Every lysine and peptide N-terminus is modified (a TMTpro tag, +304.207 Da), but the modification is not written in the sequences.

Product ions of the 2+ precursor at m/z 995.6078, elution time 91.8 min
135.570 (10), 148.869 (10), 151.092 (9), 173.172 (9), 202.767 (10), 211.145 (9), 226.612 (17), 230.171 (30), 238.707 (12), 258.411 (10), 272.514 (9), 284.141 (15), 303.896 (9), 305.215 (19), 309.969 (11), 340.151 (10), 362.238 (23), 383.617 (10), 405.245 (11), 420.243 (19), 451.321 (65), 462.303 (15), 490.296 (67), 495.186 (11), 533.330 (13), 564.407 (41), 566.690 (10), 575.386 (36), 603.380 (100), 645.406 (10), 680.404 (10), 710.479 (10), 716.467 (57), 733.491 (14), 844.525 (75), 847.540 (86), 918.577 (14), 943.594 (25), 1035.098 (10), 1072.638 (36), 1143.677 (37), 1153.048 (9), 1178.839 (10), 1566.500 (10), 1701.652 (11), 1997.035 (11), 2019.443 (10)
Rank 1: GQIIQVEAPWIK
Match confidence: very strong
Mods: only the fixed ones
Elemental formula: C81[13C]14H154N18[15N]4O23
Calculated mass: 1989.1908 Da
Error: +5.1 ppm
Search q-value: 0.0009
Protein: D-amino-acid oxidase (Dao, P18894)
Protein positions: 198-209
Taxon: Mus musculus
Peak annotations: 603.380: b_3; 847.540: y_4; 844.525: b_5; 490.296: b_2; 451.321: y_1; 716.467: b_4; 564.407: y_2; 1143.677: b_8; 1072.638: b_7; 575.386: a_3; 943.594: b_6; 362.238: b_1; 305.215: intact tag; 284.141: int(PW); 462.303: a_2; 918.577: y_5

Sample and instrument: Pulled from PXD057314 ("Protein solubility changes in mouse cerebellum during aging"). Species of origin: Mus musculus. Conditions of this sample: run type: fraction series; material: cerebellum; fraction: 20. Peptides were generated by digestion with trypsin. Instrument = Orbitrap Exploris 480; fragmentation = HCD.